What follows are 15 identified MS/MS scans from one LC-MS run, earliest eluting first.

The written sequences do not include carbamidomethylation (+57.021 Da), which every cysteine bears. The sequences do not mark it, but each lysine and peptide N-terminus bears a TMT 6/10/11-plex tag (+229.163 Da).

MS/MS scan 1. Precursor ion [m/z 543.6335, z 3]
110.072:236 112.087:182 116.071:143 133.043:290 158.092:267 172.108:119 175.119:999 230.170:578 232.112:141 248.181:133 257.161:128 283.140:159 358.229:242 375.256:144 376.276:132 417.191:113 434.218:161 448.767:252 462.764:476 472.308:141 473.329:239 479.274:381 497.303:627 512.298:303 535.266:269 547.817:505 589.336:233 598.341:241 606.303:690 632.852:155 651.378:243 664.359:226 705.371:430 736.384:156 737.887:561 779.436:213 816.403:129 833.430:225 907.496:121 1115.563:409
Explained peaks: y(1) +R = 175.119 | y(3) +CV = 434.218 | y(4) +T = 535.266 | y(5) +A = 606.303 | y(6) +V = 705.371 | y(7) +Q = 833.430 | y(10) +PGQ = 1115.563 | b(1) +Q = 358.229 | b(6)++ = 462.764 | b(7)++ +V = 512.298 | b(8)++ +A = 547.817 | b(9)++ +T = 598.341 | y(1)-NH3 = 158.092 | y(2)-NH3 = 257.161 | y(3)-NH3 = 417.191 | y(7)-NH3 = 816.403 | b(2)-NH3 = 497.303 | b(4)-NH3 = 651.378 | b(5)-NH3 = 779.436 | b(6)-NH3 = 907.496 | b(9)-H2O++ = 589.336 | int(PGQ) = 283.140 | Imm-R-NH3 = 112.087 | Imm-C(cam) = 133.043 | tag ion = 230.170
Call: QRPGQQVATCVR
Confidence: very high
Modifications: only the fixed ones; Error: +0.4 ppm; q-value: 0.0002; Protein match: Cold shock domain-containing protein E1 (CSDE1, O75534); Residues: 497-508; Order not fixed by the main ion series: P3-Q5, C10-V11

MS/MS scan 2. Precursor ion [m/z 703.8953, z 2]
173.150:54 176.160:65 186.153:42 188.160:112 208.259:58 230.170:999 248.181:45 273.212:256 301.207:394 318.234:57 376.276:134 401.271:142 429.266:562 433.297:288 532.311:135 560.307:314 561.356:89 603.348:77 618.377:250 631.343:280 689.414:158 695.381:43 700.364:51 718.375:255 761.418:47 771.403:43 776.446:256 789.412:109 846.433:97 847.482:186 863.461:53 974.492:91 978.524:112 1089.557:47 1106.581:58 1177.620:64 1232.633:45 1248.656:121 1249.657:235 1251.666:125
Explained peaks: y(1) +K = 376.276 | y(2) +G = 433.297 | y(3) +Q = 561.356 | y(4) +G = 618.377 | y(5) +A = 689.414 | y(6) +S = 776.446 | y(7) +A = 847.482 | y(8) +M = 978.524 | y(9) +Q = 1106.581 | b(1) +A = 301.207 | b(2) +Q = 429.266 | b(3) +M = 560.307 | b(4) +A = 631.343 | b(5) +S = 718.375 | b(6) +A = 789.412 | b(7) +G = 846.433 | b(8) +Q = 974.492 | y(9)-NH3 = 1089.557 | b(5)-H2O = 700.364 | b(6)-H2O = 771.403 | a(1) = 273.212 | a(2) = 401.271 | a(3) = 532.311 | a(4) = 603.348 | a(6) = 761.418 | prec-NH3++ = 695.381 | tag ion = 230.170
Call: AQMASAGQGK
Confidence: very high
Modifications: only the fixed ones; Error: +0.5 ppm; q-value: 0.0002; Protein match: Myosin-14 (MYH14, Q7Z406); Residues: 1648-1657; Order not fixed by the main ion series: none

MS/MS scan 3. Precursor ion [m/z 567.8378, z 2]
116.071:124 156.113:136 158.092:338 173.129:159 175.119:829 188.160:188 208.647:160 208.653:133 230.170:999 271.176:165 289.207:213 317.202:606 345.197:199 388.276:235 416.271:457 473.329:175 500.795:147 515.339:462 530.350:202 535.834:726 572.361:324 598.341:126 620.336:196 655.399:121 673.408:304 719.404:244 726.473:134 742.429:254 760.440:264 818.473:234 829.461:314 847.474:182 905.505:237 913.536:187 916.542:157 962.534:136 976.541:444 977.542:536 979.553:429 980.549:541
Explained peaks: y(1) +R = 175.119 | y(6) = 620.336 | y(7) +V = 719.404 | y(8) +V = 818.473 | b(1) +S = 317.202 | b(2) +V = 416.271 | b(3) +V = 515.339 | b(4) +G = 572.361 | b(5) +T = 673.408 | b(6) +S = 760.440 | b(7) +S = 847.474 | y(1)-NH3 = 158.092 | y(2)-NH3 = 271.176 | b(5)-H2O = 655.399 | b(6)-H2O = 742.429 | b(7)-H2O = 829.461 | a(1) = 289.207 | a(2) = 388.276 | tag ion = 230.170
Call: SVVGTSSLR
Confidence: very high
Modifications: only the fixed ones; Error: +0.3 ppm; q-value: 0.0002; Protein match: Porphobilinogen deaminase (HMBS, P08397); Residues: 141-149; Order not fixed by the main ion series: none

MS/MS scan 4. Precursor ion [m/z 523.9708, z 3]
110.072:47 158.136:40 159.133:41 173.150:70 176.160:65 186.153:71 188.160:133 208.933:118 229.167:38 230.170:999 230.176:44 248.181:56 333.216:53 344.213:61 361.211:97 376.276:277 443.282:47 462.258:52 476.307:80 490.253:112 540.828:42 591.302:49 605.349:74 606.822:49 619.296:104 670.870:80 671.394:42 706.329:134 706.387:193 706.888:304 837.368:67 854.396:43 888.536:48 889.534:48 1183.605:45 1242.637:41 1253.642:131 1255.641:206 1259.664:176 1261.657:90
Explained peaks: y(1) +K = 376.276 | y(4)++ +SMK = 476.307 | y(5)++ +E = 540.828 | y(6)++ +E = 605.349 | b(1) +M = 361.211 | b(2) +E = 490.253 | b(3) +E = 619.296 | b(4) +S = 706.329 | b(5) +M = 837.368 | a(1) = 333.216 | a(2) = 462.258 | a(3) = 591.302 | tag ion = 230.170
Call: MEESMKK
Confidence: very high
Modifications: only the fixed ones; Error: +2.0 ppm; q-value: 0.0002; Protein match: Heterogeneous nuclear ribonucleoprotein M (HNRNPM, P52272); Residues: 121-127; Order not fixed by the main ion series: none

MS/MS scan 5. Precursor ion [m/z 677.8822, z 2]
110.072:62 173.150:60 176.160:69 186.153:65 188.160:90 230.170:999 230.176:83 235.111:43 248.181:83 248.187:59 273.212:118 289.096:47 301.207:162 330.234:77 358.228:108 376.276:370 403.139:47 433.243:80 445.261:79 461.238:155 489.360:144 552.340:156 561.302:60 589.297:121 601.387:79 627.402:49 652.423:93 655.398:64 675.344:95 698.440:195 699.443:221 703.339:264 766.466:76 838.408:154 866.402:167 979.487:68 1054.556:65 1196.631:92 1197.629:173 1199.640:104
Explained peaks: y(1) +K = 376.276 | y(2) +L = 489.360 | y(3) +Y = 652.423 | y(4) +N = 766.466 | y(6) +CQ = 1054.556 | b(1) +A = 301.207 | b(2) +C = 461.238 | b(3) +Q = 589.297 | b(4) +N = 703.339 | b(5) +Y = 866.402 | b(6) +L = 979.487 | a(1) = 273.212 | a(2) = 433.243 | a(3) = 561.302 | a(4) = 675.344 | a(5) = 838.408 | int(CQN) = 403.139 | tag ion = 230.170
Call: ACQNYLK
Confidence: very high
Modifications: only the fixed ones; Error: +1.3 ppm; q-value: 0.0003; Protein match: Phosphatidylcholine transfer protein (PCTP, Q9UKL6); Residues: 206-212; Order not fixed by the main ion series: none

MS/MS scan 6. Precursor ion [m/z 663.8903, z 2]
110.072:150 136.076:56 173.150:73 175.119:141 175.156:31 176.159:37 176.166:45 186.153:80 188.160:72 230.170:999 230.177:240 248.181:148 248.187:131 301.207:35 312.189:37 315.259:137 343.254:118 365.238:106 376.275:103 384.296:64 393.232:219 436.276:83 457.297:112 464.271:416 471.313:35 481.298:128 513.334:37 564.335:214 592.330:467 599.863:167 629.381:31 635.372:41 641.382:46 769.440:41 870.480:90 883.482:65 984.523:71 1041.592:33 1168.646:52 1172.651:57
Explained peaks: y(1) +R = 175.119 | y(8) = 870.480 | y(9) +N = 984.523 | b(1) +L = 343.254 | b(2) +N = 457.297 | b(4) +PS = 641.382 | b(5) +Q = 769.440 | b(6) +N = 883.482 | a(1) = 315.259 | tag ion = 230.170
Call: LNPSQNVAVR
Confidence: very high
Modifications: only the fixed ones; Error: +3.2 ppm; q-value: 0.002; Protein match: 3'-5' exoribonuclease HELZ2 (HELZ2, Q9BYK8); Residues: 2400-2409; Order not fixed by the main ion series: P3-S4, V7-V9

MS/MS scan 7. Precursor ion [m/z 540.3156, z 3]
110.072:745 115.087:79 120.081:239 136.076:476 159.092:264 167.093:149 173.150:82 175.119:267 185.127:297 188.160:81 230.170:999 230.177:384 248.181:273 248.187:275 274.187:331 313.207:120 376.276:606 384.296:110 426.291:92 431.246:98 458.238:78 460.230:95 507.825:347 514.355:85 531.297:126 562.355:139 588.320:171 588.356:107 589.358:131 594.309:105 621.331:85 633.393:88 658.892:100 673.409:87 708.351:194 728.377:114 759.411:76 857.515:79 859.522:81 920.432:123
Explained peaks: y(1) +K = 376.276 | y(2) +W = 562.355 | y(3) +A = 633.393 | y(5)-NH3 = 857.515 | b(4)-NH3 = 728.377 | Imm-W = 159.092 | tag ion = 230.170
Call: ERETLQAWK
Confidence: high
Modifications: only the fixed ones; Error: +0.3 ppm; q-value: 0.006; Protein match: N-acylglucosamine 2-epimerase (RENBP, P51606); Residues: 14-22; Order not fixed by the main ion series: E1-Q6

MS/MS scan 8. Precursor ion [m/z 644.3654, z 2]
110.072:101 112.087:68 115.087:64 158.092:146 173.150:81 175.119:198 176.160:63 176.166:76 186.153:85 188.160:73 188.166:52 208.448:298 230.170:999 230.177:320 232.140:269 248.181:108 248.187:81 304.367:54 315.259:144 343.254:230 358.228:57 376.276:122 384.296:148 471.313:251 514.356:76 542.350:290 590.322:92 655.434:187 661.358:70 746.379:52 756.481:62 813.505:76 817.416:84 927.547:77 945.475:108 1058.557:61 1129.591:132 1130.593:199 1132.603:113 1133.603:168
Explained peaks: y(1) +R = 175.119 | y(2) +G = 232.140 | y(7) = 746.379 | y(8) +A = 817.416 | y(9) +Q = 945.475 | b(1) +L = 343.254 | b(2) +Q = 471.313 | b(3) +A = 542.350 | b(4) +L = 655.434 | b(5) +T = 756.481 | b(6) +G = 813.505 | b(7) +N = 927.547 | y(1)-NH3 = 158.092 | a(1) = 315.259 | a(3) = 514.356 | Imm-R-NH3 = 112.087 | tag ion = 230.170
Call: LQALTGNEGR
Confidence: very high
Modifications: only the fixed ones; Error: +1.3 ppm; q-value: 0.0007; Protein match: Anamorsin (CIAPIN1, Q6FI81); Residues: 32-41; Order not fixed by the main ion series: none

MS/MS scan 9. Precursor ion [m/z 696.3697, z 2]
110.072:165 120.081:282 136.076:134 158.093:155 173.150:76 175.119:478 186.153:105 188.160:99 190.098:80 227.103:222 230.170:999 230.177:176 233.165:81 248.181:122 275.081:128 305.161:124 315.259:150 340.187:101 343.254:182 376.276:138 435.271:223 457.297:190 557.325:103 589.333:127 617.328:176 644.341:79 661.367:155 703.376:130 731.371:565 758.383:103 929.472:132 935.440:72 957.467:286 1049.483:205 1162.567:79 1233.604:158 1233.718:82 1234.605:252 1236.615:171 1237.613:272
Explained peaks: y(1) +R = 175.119 | y(3) +LF = 435.271 | y(5) +PE = 661.367 | y(7) +CN = 935.440 | y(8) +N = 1049.483 | b(1) +L = 343.254 | b(2) +N = 457.297 | b(3) +C = 617.328 | b(4) +N = 731.371 | b(6) +PE = 957.467 | y(1)-NH3 = 158.093 | y(2)-NH3 = 305.161 | y(5)-NH3 = 644.341 | y(6)-NH3 = 758.383 | a(1) = 315.259 | a(3) = 589.333 | a(4) = 703.376 | a(6) = 929.472 | int(PE) = 227.103 | int(NC) = 275.081 | int(PEL) = 340.187 | Imm-F = 120.081 | tag ion = 230.170
Call: LNCNPELFR
Confidence: very high
Modifications: only the fixed ones; Error: +1.3 ppm; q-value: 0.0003; Protein match: Protein transport protein Sec24A (SEC24A, O95486); Residues: 379-387; Order not fixed by the main ion series: P5-E6, L7-F8

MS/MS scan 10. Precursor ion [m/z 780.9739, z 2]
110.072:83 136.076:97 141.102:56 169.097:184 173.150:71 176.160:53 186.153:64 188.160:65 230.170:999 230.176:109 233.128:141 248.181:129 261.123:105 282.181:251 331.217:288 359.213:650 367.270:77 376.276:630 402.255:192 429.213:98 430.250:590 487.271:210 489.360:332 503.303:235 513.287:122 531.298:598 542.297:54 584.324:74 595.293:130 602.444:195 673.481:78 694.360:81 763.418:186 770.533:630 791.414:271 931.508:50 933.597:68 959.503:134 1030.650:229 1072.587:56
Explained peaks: y(1) +K = 376.276 | y(2) +I = 489.360 | y(3) +L = 602.444 | y(4) +A = 673.481 | y(5) +P = 770.533 | y(6) +Y = 933.597 | y(7) +P = 1030.650 | b(1) +E = 359.213 | b(2) +A = 430.250 | b(3) +T = 531.298 | b(5) +PY = 791.414 | b(7) +PA = 959.503 | b(8) +L = 1072.587 | b(3)-H2O = 513.287 | a(1) = 331.217 | a(2) = 402.255 | a(3) = 503.303 | a(5) = 763.418 | a(7) = 931.508 | int(PA-CO) = 141.102 | int(PA) = 169.097 | int(PY-CO) = 233.128 | int(PY) = 261.123 | int(PAL) = 282.181 | int(PYPA) = 429.213 | int(PYPAL) = 542.297 | Imm-Y = 136.076 | tag ion = 230.170
Call: EATPYPALIK
Confidence: very high
Modifications: only the fixed ones; Error: +0.2 ppm; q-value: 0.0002; Protein match: Insulin-degrading enzyme (IDE, P14735); Residues: 543-552; Order not fixed by the main ion series: none

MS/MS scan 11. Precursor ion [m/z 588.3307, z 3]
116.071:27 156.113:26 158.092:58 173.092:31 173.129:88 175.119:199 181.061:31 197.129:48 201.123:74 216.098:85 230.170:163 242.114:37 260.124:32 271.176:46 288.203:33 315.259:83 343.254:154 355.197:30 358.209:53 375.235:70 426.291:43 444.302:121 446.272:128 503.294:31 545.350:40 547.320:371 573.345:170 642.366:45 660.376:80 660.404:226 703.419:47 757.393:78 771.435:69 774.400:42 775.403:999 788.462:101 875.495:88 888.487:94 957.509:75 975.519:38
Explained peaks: y(1) +R = 175.119 | y(2) +I = 288.203 | y(3) +S = 375.235 | y(4) +A = 446.272 | y(5) +T = 547.320 | y(6) +L = 660.404 | y(7) +Q = 788.462 | y(8) +S = 875.495 | b(1) +I = 343.254 | b(2) +T = 444.302 | b(3) +E = 573.345 | b(4) +S = 660.376 | b(5) +D = 775.403 | b(6) +L = 888.487 | b(7) +S = 975.519 | y(1)-NH3 = 158.092 | y(2)-NH3 = 271.176 | y(3)-NH3 = 358.209 | y(7)-NH3 = 771.435 | b(2)-H2O = 426.291 | b(4)-H2O = 642.366 | b(5)-H2O = 757.393 | b(7)-H2O = 957.509 | a(1) = 315.259 | a(3) = 545.350 | int(TA) = 173.092 | int(LS-CO) = 173.129 | int(LS) = 201.123 | int(SQ) = 216.098 | int(TAS-H2O) = 242.114 | int(TAS) = 260.124 | tag ion = 230.170
Call: ITESDLSQLTASIR
Confidence: very high
Modifications: only the fixed ones; Error: +1.6 ppm; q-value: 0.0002; Protein match: Filamin-C (FLNC, Q14315); Residues: 1969-1982; Order not fixed by the main ion series: none

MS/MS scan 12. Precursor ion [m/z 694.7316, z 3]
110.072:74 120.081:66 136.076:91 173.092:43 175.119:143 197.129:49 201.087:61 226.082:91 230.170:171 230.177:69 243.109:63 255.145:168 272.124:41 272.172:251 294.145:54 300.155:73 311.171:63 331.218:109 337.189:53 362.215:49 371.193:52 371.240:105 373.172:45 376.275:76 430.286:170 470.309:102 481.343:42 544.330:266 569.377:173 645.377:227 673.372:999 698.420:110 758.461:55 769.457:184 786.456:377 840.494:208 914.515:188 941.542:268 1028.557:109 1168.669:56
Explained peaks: y(1) +R = 175.119 | y(2) +P = 272.172 | y(3) +V = 371.240 | y(4) +V = 470.309 | y(5) +V = 569.377 | y(6) +E = 698.420 | y(7) +A = 769.457 | y(8) +A = 840.494 | y(9) +T = 941.542 | y(11) +NL = 1168.669 | b(1) +T = 331.218 | b(2) +V = 430.286 | b(3) +N = 544.330 | b(4) +E = 673.372 | b(5) +L = 786.456 | b(6) +Q = 914.515 | b(7) +N = 1028.557 | y(2)-NH3 = 255.145 | a(4) = 645.377 | a(5) = 758.461 | int(TA) = 173.092 | int(VP) = 197.129 | int(AE) = 201.087 | int(QN) = 243.109 | int(AAE) = 272.124 | int(AEV) = 300.155 | int(ELQ) = 371.193 | int(TAAE) = 373.172 | tag ion = 230.170
Call: TVNELQNLTAAEVVVPR
Confidence: very high
Modifications: only the fixed ones; Error: +2.2 ppm; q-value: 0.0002; Protein match: Insulin-like growth factor 2 mRNA-binding protein 1 (IGF2BP1, Q9NZI8); Residues: 509-525; Order not fixed by the main ion series: none

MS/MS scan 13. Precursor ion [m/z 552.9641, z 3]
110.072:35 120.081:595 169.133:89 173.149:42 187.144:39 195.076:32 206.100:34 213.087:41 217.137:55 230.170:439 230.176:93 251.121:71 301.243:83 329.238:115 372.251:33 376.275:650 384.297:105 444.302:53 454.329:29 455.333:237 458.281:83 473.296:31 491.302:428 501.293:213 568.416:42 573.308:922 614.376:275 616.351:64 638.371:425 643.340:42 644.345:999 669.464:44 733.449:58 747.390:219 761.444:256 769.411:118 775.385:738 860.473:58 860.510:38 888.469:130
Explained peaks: y(1) +K = 376.275 | y(2) +D = 491.302 | y(3) +F = 638.371 | y(4) +M = 769.411 | b(1) +V = 329.238 | b(2) +E = 458.281 | b(3) +D = 573.308 | b(4) +A = 644.345 | b(5) +M = 775.385 | b(6) +L = 888.469 | y(2)-H2O = 473.296 | a(1) = 301.243 | a(4) = 616.351 | a(5) = 747.390 | a(6) = 860.473 | Imm-F = 120.081 | tag ion = 230.170
Call: VEDAMLMFDK
Confidence: very high
Modifications: only the fixed ones; Error: +2.2 ppm; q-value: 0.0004; Protein match: RNA-binding protein Musashi homolog 2 (MSI2, Q96DH6); Residues: 136-145; Order not fixed by the main ion series: none

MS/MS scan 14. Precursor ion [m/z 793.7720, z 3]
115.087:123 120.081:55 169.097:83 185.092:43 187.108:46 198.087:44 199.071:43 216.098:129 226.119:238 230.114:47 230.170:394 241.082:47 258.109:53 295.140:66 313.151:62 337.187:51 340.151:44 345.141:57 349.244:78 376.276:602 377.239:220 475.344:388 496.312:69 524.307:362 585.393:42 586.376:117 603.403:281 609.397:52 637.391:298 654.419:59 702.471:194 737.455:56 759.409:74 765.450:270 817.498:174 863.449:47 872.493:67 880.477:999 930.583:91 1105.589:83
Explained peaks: y(1) +K = 376.276 | y(2) +V = 475.344 | y(3) +Q = 603.403 | y(4) +V = 702.471 | y(5) +D = 817.498 | y(6) +L = 930.583 | b(1) +F = 377.239 | b(2) +F = 524.307 | b(3) +L = 637.391 | b(4) +Q = 765.450 | b(5) +D = 880.477 | b(7) +PQ = 1105.589 | y(3)-H2O = 585.393 | y(3)-NH3 = 586.376 | b(5)-NH3 = 863.449 | a(1) = 349.244 | a(2) = 496.312 | a(3) = 609.397 | a(4) = 737.455 | int(QS-H2O) = 198.087 | int(QS) = 216.098 | int(PQ) = 226.119 | int(QE-CO) = 230.114 | int(QE) = 258.109 | int(PQS-H2O) = 295.140 | int(PQS) = 313.151 | int(SQE) = 345.141 | Imm-F = 120.081 | tag ion = 230.170
Call: FFLQDPQSQELDVQVK
Confidence: very high
Modifications: only the fixed ones; Error: +2.3 ppm; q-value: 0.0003; Protein match: Extended synaptotagmin-1 (ESYT1, Q9BSJ8); Residues: 531-546; Order not fixed by the main ion series: P6-Q7, S8-E10

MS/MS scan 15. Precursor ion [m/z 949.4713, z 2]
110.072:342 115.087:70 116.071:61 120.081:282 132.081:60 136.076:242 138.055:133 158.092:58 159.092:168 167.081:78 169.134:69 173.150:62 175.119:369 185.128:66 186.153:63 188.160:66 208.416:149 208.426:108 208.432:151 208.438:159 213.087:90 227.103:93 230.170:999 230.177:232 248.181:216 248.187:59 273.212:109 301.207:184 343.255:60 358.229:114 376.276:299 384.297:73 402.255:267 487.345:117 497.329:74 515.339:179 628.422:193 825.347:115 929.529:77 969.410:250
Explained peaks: y(1) +R = 175.119 | y(8) = 969.410 | b(1) +A = 301.207 | b(2) +T = 402.255 | b(3) +I = 515.339 | b(4) +L = 628.422 | b(6) +WD = 929.529 | y(1)-NH3 = 158.092 | b(3)-H2O = 497.329 | a(1) = 273.212 | a(3) = 487.345 | Imm-F = 120.081 | Imm-W = 159.092 | tag ion = 230.170
Call: ATILWDNAFSEMDR
Confidence: high
Modifications: only the fixed ones; Error: +2.0 ppm; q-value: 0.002; Protein match: Signal transducer and activator of transcription 6 (STAT6, P42226); Residues: 424-437; Order not fixed by the main ion series: W5-D6, N7-D13

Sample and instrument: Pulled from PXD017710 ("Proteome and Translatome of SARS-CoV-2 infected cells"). The sample under study is from Homo sapiens. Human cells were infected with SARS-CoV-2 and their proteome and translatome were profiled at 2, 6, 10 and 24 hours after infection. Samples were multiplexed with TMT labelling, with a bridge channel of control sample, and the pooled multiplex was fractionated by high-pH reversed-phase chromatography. The sample: run type: fraction series; material: cells; fraction: 5. The protease here was trypsin. MS2 spectra: HCD, acquired on Q Exactive HF.